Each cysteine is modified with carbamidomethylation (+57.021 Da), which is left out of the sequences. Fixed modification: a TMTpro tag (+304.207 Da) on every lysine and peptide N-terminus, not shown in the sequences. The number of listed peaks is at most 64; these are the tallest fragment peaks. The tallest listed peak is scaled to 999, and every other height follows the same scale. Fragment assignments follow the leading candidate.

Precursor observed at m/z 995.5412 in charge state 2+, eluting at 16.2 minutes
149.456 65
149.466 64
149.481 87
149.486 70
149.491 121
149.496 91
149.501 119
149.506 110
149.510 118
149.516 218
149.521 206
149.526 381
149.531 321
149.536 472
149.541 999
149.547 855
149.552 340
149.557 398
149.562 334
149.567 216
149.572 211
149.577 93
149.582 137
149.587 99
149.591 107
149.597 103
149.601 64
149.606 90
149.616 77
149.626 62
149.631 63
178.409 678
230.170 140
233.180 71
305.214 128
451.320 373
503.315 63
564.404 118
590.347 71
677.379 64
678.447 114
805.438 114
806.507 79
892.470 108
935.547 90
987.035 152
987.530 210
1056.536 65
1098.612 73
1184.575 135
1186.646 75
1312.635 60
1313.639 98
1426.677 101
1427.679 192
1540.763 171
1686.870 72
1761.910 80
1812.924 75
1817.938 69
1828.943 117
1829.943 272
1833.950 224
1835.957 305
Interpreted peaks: {"y1 +K": 451.320, "y2 +I": 564.404, "y3 +N": 678.447, "y4 +Q": 806.507, "y5 +E": 935.547, "y6 +Y": 1098.612, "b2 +PT": 503.315, "b3 +S": 590.347, "b4 +S": 677.379, "b5 +Q": 805.438, "b6 +S": 892.470, "b8 +YE": 1184.575, "b9 +Q": 1312.635, "b10 +N": 1426.677, "p-NH3++": 987.035, "whole tag": 305.214, "p-NH3++ isotope": 987.530}
Top hit: PTSSQSYEQNIK, highly likely
PTMs: only the fixed ones; Calculated mass: 1989.0664 Da; Mass error: +0.7 ppm; Bond coverage: 10 of 11; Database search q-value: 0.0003; From protein: Eukaryotic translation initiation factor 4E type 2 (EIF4E2, O60573); Observed mass: 1989.068 Da

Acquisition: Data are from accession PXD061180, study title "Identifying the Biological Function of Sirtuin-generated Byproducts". Species: Homo sapiens. The sample: strain: HCT116; material: cell lysate; extract: soluble fraction after 48-58 °C heat gradient; multiplexed treatments: water control, O-acetyl-ADP-ribose, ADP-ribose, nicotinamide, NAD, AMP (1 mM each). The digest was prepared with trypsin. Acquired on Orbitrap Fusion Lumos with HCD.